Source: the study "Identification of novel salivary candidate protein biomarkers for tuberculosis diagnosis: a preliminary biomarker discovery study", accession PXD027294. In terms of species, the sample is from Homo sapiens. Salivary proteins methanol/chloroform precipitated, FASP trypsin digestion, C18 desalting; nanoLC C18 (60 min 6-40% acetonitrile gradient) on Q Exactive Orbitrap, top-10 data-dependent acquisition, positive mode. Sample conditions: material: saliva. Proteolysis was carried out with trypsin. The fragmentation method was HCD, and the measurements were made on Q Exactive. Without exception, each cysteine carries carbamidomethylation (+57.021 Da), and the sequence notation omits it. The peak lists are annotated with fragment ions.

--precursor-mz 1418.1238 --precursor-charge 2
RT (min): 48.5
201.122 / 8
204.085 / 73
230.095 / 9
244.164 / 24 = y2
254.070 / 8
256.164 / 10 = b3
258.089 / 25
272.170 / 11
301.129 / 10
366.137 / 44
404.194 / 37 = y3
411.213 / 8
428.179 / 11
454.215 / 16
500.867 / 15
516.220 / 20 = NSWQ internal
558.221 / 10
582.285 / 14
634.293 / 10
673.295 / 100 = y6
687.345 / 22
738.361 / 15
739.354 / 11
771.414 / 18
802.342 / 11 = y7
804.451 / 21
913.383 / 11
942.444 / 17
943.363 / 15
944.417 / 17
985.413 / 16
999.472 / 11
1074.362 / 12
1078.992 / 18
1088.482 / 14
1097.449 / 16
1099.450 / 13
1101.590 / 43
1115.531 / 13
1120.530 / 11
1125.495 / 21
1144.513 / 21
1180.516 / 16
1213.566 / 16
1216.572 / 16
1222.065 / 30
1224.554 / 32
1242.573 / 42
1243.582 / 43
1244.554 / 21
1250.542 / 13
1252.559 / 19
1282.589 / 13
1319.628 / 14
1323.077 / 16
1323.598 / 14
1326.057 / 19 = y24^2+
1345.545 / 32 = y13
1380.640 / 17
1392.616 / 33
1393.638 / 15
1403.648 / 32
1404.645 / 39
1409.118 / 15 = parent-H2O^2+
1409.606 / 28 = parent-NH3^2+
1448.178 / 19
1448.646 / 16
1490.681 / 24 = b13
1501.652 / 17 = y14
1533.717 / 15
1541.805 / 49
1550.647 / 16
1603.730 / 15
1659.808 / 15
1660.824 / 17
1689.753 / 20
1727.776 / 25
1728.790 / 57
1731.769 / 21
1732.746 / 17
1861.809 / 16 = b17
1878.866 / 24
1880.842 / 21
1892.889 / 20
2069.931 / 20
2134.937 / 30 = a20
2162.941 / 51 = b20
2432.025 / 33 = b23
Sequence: ALAFGNSWQEETRPGCGATEPGDCPK (strong)
PTMs: only the fixed ones
Calculated monoisotopic mass: 2834.2388 Da
Error: -2.0 ppm
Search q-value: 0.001
Protein: IgGFc-binding protein (FCGBP, Q9Y6R7)
Protein positions: 1025-1050
Species: Homo sapiens
Measured neutral mass: 2834.233 Da